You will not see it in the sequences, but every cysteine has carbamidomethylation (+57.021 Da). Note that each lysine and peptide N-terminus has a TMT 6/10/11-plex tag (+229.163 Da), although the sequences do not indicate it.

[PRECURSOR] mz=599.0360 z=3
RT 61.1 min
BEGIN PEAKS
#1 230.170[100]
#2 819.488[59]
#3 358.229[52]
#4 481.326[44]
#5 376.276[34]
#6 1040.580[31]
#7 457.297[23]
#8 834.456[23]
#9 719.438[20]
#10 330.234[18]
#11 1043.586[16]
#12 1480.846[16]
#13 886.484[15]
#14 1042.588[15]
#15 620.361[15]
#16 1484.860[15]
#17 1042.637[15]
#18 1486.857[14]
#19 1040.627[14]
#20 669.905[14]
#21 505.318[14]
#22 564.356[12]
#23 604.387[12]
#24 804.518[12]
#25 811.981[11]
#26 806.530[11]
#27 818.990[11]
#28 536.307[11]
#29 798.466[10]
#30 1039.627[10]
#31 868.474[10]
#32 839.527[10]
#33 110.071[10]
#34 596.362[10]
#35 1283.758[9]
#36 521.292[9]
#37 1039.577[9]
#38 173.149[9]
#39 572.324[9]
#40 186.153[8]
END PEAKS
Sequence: QVYVDKVEK (0.99)
PTMs: only the fixed ones
Calculated monoisotopic mass: 1794.0860 Da
Cleavages seen: 7 of 8
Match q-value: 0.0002
Fragment assignments:
BEGIN PEAKS
#1 230.170[100] (intact tag)
#2 819.488[59] (?)
#3 358.229[52] (b1)
#4 481.326[44] (y4++)
#5 376.276[34] (y1)
#6 1040.580[31] (?)
#7 457.297[23] (b2)
#8 834.456[23] (b5)
#9 719.438[20] (?)
#10 330.234[18] (a1)
#11 1043.586[16] (?)
#12 1480.846[16] (?)
#13 886.484[15] (?)
#14 1042.588[15] (?)
#15 620.361[15] (b3)
#16 1484.860[15] (?)
#17 1042.637[15] (?)
#18 1486.857[14] (?)
#19 1040.627[14] (?)
#20 669.905[14] (y7++)
#21 505.318[14] (y2)
#22 564.356[12] (?)
#23 604.387[12] (y3)
#24 804.518[12] (?)
#25 811.981[11] (?)
#26 806.530[11] (?)
#27 818.990[11] (?)
#28 536.307[11] (?)
#29 798.466[10] (?)
#30 1039.627[10] (?)
#31 868.474[10] (?)
#32 839.527[10] (?)
#33 110.071[10] (?)
#34 596.362[10] (b6++)
#35 1283.758[9] (?)
#36 521.292[9] (?)
#37 1039.577[9] (?)
#38 173.149[9] (?)
#39 572.324[9] (?)
#40 186.153[8] (?)
END PEAKS

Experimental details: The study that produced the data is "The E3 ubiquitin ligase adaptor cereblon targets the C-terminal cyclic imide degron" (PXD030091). The study's record names Homo sapiens and Bos taurus. The study maps C-terminal cyclic imide post-translational modifications in proteins and tests whether the E3 ligase adaptor cereblon recognises them as degrons. Proteomes of tissues (red blood cells, bovine lens) and human cell lines were profiled by TMT-labelled quantitative proteomics to see how cereblon regulates these modifications globally. Conditions of this sample: strain: HEK293T; material: cells. Enzymatic digestion was performed using trypsin. MS instrument: Orbitrap Fusion Lumos | fragmentation: HCD.